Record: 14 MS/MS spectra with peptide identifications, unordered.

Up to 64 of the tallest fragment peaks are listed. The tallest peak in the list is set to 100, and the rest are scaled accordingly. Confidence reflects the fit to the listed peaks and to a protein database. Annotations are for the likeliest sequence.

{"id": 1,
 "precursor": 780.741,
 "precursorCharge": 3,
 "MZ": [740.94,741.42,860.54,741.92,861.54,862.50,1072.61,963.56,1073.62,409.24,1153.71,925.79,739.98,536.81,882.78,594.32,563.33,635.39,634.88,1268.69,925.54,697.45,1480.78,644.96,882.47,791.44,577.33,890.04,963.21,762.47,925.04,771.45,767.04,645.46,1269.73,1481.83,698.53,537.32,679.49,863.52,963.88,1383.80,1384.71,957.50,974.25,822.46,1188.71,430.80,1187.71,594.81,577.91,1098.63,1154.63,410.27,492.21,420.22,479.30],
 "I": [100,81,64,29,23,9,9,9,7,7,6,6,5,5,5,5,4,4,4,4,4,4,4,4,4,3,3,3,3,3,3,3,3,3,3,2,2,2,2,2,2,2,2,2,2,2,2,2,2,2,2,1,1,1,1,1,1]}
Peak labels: 563.33 = y5, 791.44 = y7, 862.50 = y8, 1072.61 = y10, 536.81 = y10²⁺, 1187.71 = y11, 594.32 = y11²⁺, 1383.80 = y13, 1480.78 = y14, 740.94 = y14²⁺, 697.45 = b6, 860.54 = b7, 1153.71 = b10, 577.33 = b10²⁺, 1268.69 = b11, 739.98 = b13²⁺, 925.04 = b17²⁺, 679.49 = b6-H2O, 861.54 = b7+i, 863.52 = y8+i, 1073.62 = y10+i, 1154.63 = b10+i, 1269.73 = b11+i, 1384.71 = y13+i, 1481.83 = y14+i
Interpretation: RQGLELYPPVDPLADLASEEK
Chance of being right: 0.90
Protein's organism: Acidithiobacillus caldus
Order taken from the database: R1-L6, P9-V10, P12-L13, D15-L16, S18-K21

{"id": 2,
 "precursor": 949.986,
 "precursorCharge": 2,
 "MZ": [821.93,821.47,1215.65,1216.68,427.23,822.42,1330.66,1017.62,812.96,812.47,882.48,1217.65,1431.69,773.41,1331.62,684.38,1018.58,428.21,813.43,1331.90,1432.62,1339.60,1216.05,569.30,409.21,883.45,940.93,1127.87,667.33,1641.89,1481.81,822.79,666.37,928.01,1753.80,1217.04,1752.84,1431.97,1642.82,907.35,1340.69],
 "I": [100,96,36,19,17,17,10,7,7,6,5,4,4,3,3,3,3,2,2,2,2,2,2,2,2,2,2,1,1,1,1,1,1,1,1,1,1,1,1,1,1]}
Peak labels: 773.41 = y8, 1017.62 = y10, 1215.65 = y12, 1330.66 = y13, 1431.69 = y14, 821.47 = y16²⁺, 569.30 = b5, 684.38 = b6, 882.48 = b8, 1481.81 = b14, 1752.84 = b17, 812.47 = y16-H2O²⁺, 666.37 = b6-H2O, 883.45 = b8+i, 1018.58 = y10+i, 1331.62 = y13+i, 1753.80 = b17+i
Interpretation: AWPLTDPTPFGAQVDGVK
Chance of being right: 0.90
Protein's organism: Acidithiobacillus caldus
Order taken from the database: A1-W2, P3-L4, P7-T8, P9-F10, G11-V14, D15-V17

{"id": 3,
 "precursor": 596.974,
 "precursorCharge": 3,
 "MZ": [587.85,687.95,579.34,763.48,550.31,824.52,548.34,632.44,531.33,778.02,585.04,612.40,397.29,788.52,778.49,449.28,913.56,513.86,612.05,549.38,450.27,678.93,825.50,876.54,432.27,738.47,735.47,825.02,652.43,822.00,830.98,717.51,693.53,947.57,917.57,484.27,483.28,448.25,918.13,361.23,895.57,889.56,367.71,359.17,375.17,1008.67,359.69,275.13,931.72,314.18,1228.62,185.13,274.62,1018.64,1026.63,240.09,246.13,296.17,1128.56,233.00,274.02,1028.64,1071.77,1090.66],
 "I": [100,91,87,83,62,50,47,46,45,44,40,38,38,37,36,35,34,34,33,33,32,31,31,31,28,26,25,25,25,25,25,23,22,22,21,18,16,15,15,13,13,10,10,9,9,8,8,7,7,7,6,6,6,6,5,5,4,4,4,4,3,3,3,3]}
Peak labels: 275.13 = y2, 632.44 = y5, 763.48 = y6, 876.54 = y7, 947.57 = y8, 1018.64 = y9, 587.85 = y11²⁺, 652.43 = y12²⁺, 687.95 = y13²⁺, 738.47 = y14²⁺, 314.18 = b3, 913.56 = b10, 1026.63 = b11, 513.86 = b11²⁺, 579.34 = b12²⁺, 296.17 = b3-H2O, 397.29 = b4-H2O, 895.57 = b10-H2O, 448.25 = b10-H2O²⁺, 1008.67 = b11-H2O
Interpretation: EALTAEGVAAIMDELQK
Chance of being right: 0.99
Protein's organism: Acidithiobacillus caldus
Order taken from the database: E1-L3, G7-V8, D13-L15, Q16-K17

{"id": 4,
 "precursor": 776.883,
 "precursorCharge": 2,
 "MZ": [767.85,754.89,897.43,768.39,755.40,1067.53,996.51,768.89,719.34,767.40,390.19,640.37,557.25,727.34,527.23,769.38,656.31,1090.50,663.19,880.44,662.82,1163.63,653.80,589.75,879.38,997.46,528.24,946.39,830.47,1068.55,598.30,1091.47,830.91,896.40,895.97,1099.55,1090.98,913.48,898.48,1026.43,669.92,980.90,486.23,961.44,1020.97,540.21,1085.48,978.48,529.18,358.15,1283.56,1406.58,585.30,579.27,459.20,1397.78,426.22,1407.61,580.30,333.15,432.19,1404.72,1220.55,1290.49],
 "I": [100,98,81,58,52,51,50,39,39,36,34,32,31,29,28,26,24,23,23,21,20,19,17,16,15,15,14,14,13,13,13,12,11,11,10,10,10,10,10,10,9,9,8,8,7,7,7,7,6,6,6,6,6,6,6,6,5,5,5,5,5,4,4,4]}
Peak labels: 333.15 = y3, 390.19 = y4, 527.23 = y5, 640.37 = y6, 769.38 = y7, 897.43 = y8, 996.51 = y9, 1067.53 = y10, 598.30 = y11²⁺, 662.82 = y12²⁺, 719.34 = y13²⁺, 358.15 = b3, 486.23 = b4, 557.25 = b5, 656.31 = b6, 913.48 = b8, 1026.43 = b9, 1163.63 = b10, 1220.55 = b11, 1406.58 = b13, 879.38 = y8-H2O, 880.44 = y8-NH3, 978.48 = y9-H2O, 653.80 = y12-H2O²⁺, 540.21 = b5-NH3, 896.40 = b8-NH3, 767.85 = prec-H2O²⁺, 898.48 = y8+i, 997.46 = y9+i, 1068.55 = y10+i, 1407.61 = b13+i
Interpretation: DLEQAVQELHGGEK
Chance of being right: 0.99
Protein's organism: Acidithiobacillus caldus
Order taken from the database: G12-E13

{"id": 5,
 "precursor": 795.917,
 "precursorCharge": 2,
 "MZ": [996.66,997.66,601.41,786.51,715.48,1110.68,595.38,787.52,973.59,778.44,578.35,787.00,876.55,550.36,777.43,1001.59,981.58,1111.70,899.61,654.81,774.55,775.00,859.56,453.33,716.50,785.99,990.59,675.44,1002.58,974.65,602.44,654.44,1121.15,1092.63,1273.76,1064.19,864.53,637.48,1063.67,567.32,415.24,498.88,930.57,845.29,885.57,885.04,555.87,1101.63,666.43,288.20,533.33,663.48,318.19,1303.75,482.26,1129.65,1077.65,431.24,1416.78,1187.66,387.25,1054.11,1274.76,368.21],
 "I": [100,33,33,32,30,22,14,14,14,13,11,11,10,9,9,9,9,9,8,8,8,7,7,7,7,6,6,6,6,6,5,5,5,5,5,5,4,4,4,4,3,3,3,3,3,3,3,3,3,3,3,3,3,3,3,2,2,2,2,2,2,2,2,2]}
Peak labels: 288.20 = y2, 601.41 = y5, 715.48 = y6, 786.51 = y7, 899.61 = y8, 996.66 = y9, 498.88 = y9²⁺, 1110.68 = y10, 555.87 = y10²⁺, 1273.76 = y11, 637.48 = y11²⁺, 318.19 = b3, 595.38 = b5, 876.55 = b8, 990.59 = b9, 1303.75 = b12, 1416.78 = b13, 1092.63 = y10-H2O, 578.35 = b5-NH3, 675.44 = b6-NH3, 859.56 = b8-NH3, 973.59 = b9-NH3, 453.33 = a4, 567.32 = a5, 777.43 = a7, 787.00 = prec-H2O²⁺, 602.44 = y5+i, 716.50 = y6+i, 974.65 = b9-NH3+i, 997.66 = y9+i, 1111.70 = y10+i, 1274.76 = y11+i
Interpretation: LGFYNPIANPSELR
Chance of being right: 0.99
Protein's organism: Acidithiobacillus caldus
Order taken from the database: L1-F3, P10-E12

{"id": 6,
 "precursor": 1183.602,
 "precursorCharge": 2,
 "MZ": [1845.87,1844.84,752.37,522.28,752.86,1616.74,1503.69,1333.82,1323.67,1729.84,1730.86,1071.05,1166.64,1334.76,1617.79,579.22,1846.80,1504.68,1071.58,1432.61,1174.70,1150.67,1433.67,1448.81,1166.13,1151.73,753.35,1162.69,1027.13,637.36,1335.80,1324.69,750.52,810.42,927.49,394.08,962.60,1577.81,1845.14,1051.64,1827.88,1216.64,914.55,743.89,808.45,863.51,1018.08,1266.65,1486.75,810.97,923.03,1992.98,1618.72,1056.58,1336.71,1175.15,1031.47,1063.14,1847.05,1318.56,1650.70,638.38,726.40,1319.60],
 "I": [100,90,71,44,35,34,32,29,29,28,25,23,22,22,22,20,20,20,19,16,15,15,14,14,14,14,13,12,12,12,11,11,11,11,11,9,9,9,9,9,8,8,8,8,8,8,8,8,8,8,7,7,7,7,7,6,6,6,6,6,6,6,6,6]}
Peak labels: 522.28 = y4, 637.36 = y5, 750.52 = y6, 863.51 = y7, 1333.82 = y11, 1448.81 = y12, 1577.81 = y13, 1845.14 = y16, 1071.05 = y19²⁺, 394.08 = b4, 579.22 = b6, 1318.56 = b12, 1432.61 = b13, 1503.69 = b14, 752.37 = b14²⁺, 1616.74 = b15, 1729.84 = b16, 1031.47 = y9-NH3, 1486.75 = b14-NH3, 1827.88 = b17-NH3, 1174.70 = prec-H2O²⁺, 638.38 = y5+i, 1319.60 = b12+i, 1334.76 = y11+i, 1433.67 = b13+i, 1504.68 = b14+i, 1617.79 = b15+i, 1730.86 = b16+i
Interpretation: (-17.03)-QNPAQGPLEDRENALLDYVLK
Chance of being right: 0.99
Order taken from the database: Q1-N2, P3-A4, P7-L8, R11-E12, Y18-K21

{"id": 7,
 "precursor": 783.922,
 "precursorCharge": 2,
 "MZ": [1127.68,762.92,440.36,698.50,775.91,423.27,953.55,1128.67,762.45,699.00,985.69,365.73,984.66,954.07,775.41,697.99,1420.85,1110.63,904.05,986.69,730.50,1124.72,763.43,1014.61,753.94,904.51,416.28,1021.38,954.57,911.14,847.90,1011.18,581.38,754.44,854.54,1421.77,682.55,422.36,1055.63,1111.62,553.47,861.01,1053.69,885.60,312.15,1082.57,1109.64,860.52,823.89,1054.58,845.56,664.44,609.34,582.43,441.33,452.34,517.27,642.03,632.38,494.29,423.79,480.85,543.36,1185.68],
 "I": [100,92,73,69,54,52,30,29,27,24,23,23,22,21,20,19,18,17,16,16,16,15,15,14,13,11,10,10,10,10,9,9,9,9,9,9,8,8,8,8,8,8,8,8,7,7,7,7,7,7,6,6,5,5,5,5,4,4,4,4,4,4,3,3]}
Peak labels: 440.36 = y4, 553.47 = y5, 682.55 = y6, 1053.69 = y9, 1124.72 = y10, 885.60 = b8, 1014.61 = b9, 1127.68 = b10, 1420.85 = b13, 422.36 = y4-H2O, 664.44 = y6-H2O, 312.15 = b3-H2O, 754.44 = b7-H2O, 1109.64 = b10-H2O, 1110.63 = b10-NH3, 775.91 = prec-NH3²⁺, 441.33 = y4+i, 1111.62 = b10-NH3+i, 1128.67 = b10+i, 1421.77 = b13+i
Interpretation: NSQIAEELELPPVK
Chance of being right: 0.90
Protein's organism: Acidithiobacillus caldus
Order taken from the database: N1-I4, E6-L8, P11-V13

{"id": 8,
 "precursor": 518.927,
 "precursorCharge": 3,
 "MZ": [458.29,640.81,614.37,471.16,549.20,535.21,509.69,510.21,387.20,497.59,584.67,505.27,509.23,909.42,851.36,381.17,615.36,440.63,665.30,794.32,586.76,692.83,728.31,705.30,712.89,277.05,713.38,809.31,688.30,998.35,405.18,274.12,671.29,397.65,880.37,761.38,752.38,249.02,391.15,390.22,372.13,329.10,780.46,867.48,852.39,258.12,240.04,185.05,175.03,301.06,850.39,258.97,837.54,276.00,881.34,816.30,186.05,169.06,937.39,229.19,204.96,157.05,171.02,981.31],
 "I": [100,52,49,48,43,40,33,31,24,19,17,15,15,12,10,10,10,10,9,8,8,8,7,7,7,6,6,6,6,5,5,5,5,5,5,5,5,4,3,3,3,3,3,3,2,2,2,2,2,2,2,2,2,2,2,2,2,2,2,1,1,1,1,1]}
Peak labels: 175.03 = y1, 274.12 = y2, 387.20 = y3, 458.29 = y4, 614.37 = y6, 761.38 = y7, 381.17 = y7²⁺, 509.69 = y9²⁺, 692.83 = y12²⁺, 728.31 = y13²⁺, 665.30 = b6, 794.32 = b7, 397.65 = b7²⁺, 471.16 = b8²⁺, 998.35 = b9, 549.20 = b10²⁺, 584.67 = b11²⁺, 405.18 = b4-NH3, 509.23 = a5, 615.36 = y6+i
Interpretation: VANHDQEM(+15.99)GVAIVR
Chance of being right: 0.99
Protein's organism: Acidithiobacillus caldus
Order taken from the database: N3-D5

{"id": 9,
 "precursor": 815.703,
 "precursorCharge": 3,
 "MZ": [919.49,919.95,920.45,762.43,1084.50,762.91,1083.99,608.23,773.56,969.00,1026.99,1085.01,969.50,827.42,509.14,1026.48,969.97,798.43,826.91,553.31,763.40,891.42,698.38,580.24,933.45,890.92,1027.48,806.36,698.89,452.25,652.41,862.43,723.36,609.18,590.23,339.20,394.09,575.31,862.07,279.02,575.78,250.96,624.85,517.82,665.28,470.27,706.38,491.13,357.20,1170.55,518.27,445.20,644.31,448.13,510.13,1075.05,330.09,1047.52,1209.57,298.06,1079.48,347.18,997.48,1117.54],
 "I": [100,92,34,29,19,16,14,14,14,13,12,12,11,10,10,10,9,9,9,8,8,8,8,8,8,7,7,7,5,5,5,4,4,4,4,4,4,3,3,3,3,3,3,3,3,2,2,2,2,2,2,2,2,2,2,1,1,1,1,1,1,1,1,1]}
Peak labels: 862.43 = y7, 517.82 = y9²⁺, 575.31 = y10²⁺, 624.85 = y11²⁺, 698.38 = y12²⁺, 762.43 = y14²⁺, 826.91 = y15²⁺, 890.92 = y16²⁺, 919.49 = y17²⁺, 969.00 = y18²⁺, 1026.48 = y19²⁺, 1084.50 = y20²⁺, 279.02 = b2, 394.09 = b3, 509.14 = b4, 608.23 = b5, 665.28 = b6, 357.20 = y3-H2O, 491.13 = b4-H2O, 250.96 = a2, 580.24 = a5, 510.13 = b4+i, 609.18 = b5+i
Interpretation: DYDDVGQEGAFVDATRFSPEAR
Chance of being right: 0.99
Order taken from the database: D1-Y2, G9-A10, A14-T15, R16-R22

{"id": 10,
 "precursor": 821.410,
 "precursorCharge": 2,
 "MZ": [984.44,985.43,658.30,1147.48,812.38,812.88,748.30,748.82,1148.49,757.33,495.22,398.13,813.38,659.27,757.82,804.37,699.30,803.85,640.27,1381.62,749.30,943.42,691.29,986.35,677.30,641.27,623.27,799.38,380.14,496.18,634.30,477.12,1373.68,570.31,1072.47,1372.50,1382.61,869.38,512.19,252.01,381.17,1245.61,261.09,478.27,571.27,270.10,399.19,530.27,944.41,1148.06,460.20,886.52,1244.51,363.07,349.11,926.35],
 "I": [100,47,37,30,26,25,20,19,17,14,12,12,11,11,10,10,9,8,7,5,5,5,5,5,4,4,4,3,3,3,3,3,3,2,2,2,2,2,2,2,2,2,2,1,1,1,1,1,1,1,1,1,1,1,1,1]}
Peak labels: 261.09 = y2, 398.13 = y3, 495.22 = y4, 658.30 = y5, 943.42 = y8, 1072.47 = y9, 1372.50 = y11, 570.31 = b4, 699.30 = b5, 869.38 = b7, 984.44 = b8, 1147.48 = b9, 1381.62 = b11, 691.29 = b11²⁺, 748.30 = b12²⁺, 380.14 = y3-H2O, 477.12 = y4-H2O, 640.27 = y5-H2O, 399.19 = y3+i, 496.18 = y4+i, 659.27 = y5+i, 944.41 = y8+i, 985.43 = b8+i, 1382.61 = b11+i
Interpretation: IRHYEIGDYPHNK
Chance of being right: 0.99
Protein's organism: Acidithiobacillus caldus
Order taken from the database: I1-R2, H3-Y4, I6-G7

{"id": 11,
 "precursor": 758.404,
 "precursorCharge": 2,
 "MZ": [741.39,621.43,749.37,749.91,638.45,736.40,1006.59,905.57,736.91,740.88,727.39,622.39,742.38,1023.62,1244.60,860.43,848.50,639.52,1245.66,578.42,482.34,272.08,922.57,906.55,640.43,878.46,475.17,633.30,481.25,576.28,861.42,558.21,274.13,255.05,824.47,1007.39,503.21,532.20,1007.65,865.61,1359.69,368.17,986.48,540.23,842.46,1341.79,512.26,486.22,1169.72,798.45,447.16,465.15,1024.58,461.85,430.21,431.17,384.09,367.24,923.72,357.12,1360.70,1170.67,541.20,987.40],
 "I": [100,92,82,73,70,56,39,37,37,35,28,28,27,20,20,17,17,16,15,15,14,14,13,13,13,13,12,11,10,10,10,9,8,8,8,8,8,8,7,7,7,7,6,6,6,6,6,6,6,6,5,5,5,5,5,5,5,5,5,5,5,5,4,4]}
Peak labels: 272.08 = y2, 638.45 = y5, 865.61 = y8, 922.57 = y9, 461.85 = y9²⁺, 1023.62 = y10, 512.26 = y10²⁺, 878.46 = b11, 1244.60 = b14, 1341.79 = b15, 621.43 = y5-NH3, 848.50 = y8-NH3, 905.57 = y9-NH3, 1006.59 = y10-NH3, 1169.72 = y11-NH3, 255.05 = b4-H2O, 475.17 = b6-H2O, 576.28 = b7-H2O, 633.30 = b8-H2O, 860.43 = b11-H2O, 465.15 = a6, 749.37 = prec-H2O²⁺, 639.52 = y5+i, 861.42 = b11-H2O+i, 906.55 = y9-NH3+i, 923.72 = y9+i, 1007.39 = y10-NH3+i, 1024.58 = y10+i, 1170.67 = y11-NH3+i, 1245.66 = b14+i
Interpretation: GGGTGYTGGAVPLRPR
Chance of being right: 0.90
Protein's organism: Acidithiobacillus caldus
Order taken from the database: G1-Y6, G9-V11, P12-R14

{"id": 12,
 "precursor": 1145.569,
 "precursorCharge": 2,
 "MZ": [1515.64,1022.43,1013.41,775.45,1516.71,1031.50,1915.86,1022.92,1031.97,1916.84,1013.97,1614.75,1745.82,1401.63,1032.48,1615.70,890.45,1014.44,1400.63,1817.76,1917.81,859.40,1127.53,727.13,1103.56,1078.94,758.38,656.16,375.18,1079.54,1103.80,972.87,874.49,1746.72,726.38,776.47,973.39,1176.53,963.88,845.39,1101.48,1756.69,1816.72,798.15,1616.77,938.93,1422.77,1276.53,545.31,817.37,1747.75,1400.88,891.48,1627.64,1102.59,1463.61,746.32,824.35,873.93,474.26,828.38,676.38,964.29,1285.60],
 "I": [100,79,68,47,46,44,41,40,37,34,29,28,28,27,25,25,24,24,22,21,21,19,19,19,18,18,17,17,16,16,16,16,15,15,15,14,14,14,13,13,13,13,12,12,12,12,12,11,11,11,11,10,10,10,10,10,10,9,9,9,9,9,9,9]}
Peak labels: 375.18 = y3, 474.26 = y4, 545.31 = y5, 676.38 = y6, 775.45 = y7, 890.45 = y8, 817.37 = y14²⁺, 938.93 = y16²⁺, 1031.50 = y18²⁺, 1285.60 = b11, 1400.63 = b12, 1515.64 = b13, 1614.75 = b14, 1745.82 = b15, 1816.72 = b16, 1915.86 = b17, 758.38 = y7-NH3 or b13²⁺, 776.47 = y7+i, 891.48 = y8+i, 1516.71 = b13+i, 1615.70 = b14+i, 1746.72 = b15+i, 1916.84 = b17+i
Interpretation: VEGEELLVMREDDVMAVIDK
Chance of being right: 0.99
Protein's organism: Acidithiobacillus caldus
Order taken from the database: V1-E2, G3-E4, E5-L6, L7-E11, I18-K20

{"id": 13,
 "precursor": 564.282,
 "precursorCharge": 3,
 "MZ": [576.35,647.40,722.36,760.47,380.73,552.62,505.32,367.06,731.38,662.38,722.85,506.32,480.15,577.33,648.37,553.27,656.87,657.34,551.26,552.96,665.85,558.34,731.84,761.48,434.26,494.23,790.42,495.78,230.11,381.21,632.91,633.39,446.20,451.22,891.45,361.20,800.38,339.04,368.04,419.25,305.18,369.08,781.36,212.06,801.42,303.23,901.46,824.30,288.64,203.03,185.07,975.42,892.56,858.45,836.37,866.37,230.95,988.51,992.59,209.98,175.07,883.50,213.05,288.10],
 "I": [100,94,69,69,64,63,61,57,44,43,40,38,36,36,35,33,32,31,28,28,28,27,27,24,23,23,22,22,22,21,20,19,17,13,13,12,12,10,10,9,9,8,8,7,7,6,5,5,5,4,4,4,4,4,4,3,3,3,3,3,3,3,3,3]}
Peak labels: 305.18 = y3, 434.26 = y4, 662.38 = y6, 790.42 = y7, 891.45 = y8, 446.20 = y8²⁺, 665.85 = y12²⁺, 731.38 = y13²⁺, 230.11 = b2, 361.20 = b3, 800.38 = b7, 901.46 = b8, 451.22 = b8²⁺, 288.10 = y3-NH3, 988.51 = y9-NH3, 494.23 = y9-H2O²⁺, 212.06 = b2-H2O, 883.50 = b8-H2O, 558.34 = prec-H2O³⁺, 801.42 = b7+i, 892.56 = y8+i
Interpretation: TKMPDLNTQDLESAK
Chance of being right: 0.99
Protein's organism: Acidithiobacillus caldus
Order taken from the database: T1-K2, P4-N7, D10-L11, S13-K15

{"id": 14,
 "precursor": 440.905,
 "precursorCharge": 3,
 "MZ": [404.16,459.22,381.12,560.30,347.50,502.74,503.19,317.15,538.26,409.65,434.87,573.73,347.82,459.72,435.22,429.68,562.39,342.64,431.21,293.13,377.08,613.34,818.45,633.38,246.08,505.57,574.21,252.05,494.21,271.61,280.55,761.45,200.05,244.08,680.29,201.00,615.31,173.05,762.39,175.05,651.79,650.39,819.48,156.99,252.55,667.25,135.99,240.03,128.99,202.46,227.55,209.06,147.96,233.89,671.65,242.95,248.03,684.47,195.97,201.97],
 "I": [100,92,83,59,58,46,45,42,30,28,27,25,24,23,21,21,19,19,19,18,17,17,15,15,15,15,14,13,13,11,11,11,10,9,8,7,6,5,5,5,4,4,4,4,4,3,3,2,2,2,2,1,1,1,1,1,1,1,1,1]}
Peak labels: 175.05 = y1, 246.08 = y2, 317.15 = y3, 404.16 = y4, 503.19 = y5, 560.30 = y6, 280.55 = y6²⁺, 562.39 = b4, 633.38 = b5, 761.45 = b6, 381.12 = b6²⁺, 818.45 = b7, 409.65 = b7²⁺, 459.22 = b8²⁺, 502.74 = b9²⁺, 538.26 = b10²⁺, 156.99 = y1-H2O, 615.31 = b5-H2O, 128.99 = a1, 573.73 = b11²⁺ or y11-H2O²⁺, 434.87 = prec-H2O³⁺, 135.99 = imm Y, 762.39 = b6+i, 819.48 = b7+i
Interpretation: RYLEAQGVSAAR
Chance of being right: 0.99
Protein's organism: Acidithiobacillus caldus
Order taken from the database: R1-E4

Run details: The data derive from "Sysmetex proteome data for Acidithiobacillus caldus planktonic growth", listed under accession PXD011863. Derived from Acidithiobacillus caldus. Peptides were generated by digestion with trypsin. Instrument = LTQ Orbitrap Elite. Fragment m/z values are accurate only to about 0.5.